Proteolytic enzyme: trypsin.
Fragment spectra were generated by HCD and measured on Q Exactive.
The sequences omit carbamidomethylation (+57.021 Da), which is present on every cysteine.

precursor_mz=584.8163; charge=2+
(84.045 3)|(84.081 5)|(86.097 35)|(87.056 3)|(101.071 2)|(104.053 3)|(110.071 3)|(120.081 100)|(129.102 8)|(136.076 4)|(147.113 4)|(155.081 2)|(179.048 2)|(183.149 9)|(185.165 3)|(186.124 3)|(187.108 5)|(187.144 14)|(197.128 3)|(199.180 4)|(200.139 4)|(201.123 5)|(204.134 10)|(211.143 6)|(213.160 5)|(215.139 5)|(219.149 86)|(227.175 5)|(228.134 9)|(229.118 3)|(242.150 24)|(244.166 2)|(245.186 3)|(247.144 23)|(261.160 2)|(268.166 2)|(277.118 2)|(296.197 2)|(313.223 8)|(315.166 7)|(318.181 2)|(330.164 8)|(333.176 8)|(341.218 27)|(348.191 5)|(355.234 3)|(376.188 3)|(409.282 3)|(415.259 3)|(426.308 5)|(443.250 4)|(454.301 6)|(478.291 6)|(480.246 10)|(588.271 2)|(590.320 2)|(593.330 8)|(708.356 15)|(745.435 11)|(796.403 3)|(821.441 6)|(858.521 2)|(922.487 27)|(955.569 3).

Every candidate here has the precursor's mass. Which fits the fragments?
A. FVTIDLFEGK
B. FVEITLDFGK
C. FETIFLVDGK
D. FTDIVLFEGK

Choice A, FVTIDLFEGK. Counting the matched b and y ions gives 10 for A, 6 for B, 3 for C and 5 for D.

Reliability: 99%
Fragment ions: immonium E-H2O 84.045, immonium K-NH3 84.081, immonium L/I 86.097, immonium F 120.081, y1-H2O 129.102, y1 147.113, y2-H2O 186.124, y2-NH3 187.108, TI-CO internal 187.144, TI-H2O internal 197.128, VT internal 201.123, y2 204.134, TI internal 215.139, a2 219.149, ID internal 229.118, b2 247.144, LF internal 261.160, FE internal 277.118, y3-H2O 315.166, TID internal 330.164, y3 333.176, b3 348.191, DLF internal 376.188, TIDL internal 443.250, y4 480.246, y5 593.330, y6 708.356, y7 821.441, y8 922.487